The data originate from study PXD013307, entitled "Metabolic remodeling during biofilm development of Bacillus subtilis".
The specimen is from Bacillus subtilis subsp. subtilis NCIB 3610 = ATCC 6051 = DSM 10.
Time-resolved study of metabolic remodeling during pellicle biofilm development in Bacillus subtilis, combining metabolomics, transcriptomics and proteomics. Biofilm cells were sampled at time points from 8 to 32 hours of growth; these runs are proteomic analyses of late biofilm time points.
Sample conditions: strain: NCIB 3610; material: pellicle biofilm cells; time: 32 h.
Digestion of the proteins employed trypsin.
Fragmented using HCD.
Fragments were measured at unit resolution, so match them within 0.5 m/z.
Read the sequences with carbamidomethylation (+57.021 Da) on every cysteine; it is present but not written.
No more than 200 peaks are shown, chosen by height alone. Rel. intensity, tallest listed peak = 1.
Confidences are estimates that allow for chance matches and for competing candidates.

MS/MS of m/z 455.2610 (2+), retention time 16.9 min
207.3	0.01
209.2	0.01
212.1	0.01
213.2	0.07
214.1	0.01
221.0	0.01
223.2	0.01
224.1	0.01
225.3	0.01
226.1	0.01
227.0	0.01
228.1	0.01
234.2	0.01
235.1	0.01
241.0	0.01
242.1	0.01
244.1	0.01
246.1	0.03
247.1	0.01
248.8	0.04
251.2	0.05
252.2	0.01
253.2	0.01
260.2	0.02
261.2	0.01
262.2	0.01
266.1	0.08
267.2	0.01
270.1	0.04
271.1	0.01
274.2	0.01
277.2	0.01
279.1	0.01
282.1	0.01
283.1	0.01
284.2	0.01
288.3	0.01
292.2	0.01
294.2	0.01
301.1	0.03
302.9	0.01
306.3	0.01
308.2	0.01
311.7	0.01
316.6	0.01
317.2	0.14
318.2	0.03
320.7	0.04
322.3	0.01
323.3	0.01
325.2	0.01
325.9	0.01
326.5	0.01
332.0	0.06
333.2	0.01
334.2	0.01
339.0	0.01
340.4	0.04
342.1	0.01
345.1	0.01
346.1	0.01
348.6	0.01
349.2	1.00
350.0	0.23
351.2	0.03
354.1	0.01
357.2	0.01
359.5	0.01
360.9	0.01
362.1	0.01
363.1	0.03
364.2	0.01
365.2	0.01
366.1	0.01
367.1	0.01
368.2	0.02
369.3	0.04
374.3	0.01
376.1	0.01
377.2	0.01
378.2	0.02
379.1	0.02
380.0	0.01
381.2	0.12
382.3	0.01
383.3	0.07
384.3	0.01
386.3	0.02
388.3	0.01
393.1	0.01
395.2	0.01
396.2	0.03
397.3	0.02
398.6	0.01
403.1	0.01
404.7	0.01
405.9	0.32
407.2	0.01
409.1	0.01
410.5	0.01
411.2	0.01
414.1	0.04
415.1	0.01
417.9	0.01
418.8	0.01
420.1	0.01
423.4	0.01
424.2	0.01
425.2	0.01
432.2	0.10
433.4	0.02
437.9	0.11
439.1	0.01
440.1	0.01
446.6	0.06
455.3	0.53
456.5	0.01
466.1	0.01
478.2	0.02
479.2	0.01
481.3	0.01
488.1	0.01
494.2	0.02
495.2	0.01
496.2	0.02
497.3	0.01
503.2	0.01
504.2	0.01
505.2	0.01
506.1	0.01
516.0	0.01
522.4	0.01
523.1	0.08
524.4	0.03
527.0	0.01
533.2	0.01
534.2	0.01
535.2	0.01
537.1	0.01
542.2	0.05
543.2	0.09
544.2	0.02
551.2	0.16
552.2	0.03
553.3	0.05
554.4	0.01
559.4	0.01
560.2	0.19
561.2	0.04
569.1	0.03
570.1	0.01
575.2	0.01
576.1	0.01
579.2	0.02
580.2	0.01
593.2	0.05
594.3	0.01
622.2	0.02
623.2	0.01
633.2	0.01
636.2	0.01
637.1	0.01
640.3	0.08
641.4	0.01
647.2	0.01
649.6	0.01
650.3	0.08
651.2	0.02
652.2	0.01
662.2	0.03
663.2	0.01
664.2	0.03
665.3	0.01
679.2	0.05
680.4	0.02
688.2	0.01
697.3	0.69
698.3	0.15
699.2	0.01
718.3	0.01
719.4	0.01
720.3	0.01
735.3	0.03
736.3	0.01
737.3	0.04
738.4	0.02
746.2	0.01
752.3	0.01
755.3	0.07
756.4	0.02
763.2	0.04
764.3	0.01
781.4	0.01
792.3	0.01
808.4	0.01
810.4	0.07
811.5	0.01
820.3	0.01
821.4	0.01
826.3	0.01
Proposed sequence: VIHQDGIK
Certainty: 99%
PTMs: none
Elemental formula: C40H68N12O12
Calculated mass: 908.5080 Da
Explained intensity: 48%
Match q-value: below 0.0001
Protein: 4-deoxy-L-threo-5-hexosulose-uronate ketol-isomerase (kduI, P50843)
Residues: 163-170
Peak identities: y6^2 = 349.2, y6 = 697.3, y7^2 = 405.9, y5 = 560.2, y6 iso1 = 698.3, y3 = 317.2, y4 = 432.2, y5-NH3 = 543.2, b6 = 650.3, y7 = 810.4, b2 = 213.2, y5-H2O = 542.2, b5 = 593.2, y6-H2O = 679.2, y5 iso1 = 561.2, y4-H2O = 414.1, y4 iso1 = 433.4, y5-NH3 iso1 = 544.2, b6 iso1 = 651.2, y6-H2O iso1 = 680.4, y7 iso1 = 811.5, b5 iso1 = 594.3, y4-H2O iso1 = 415.1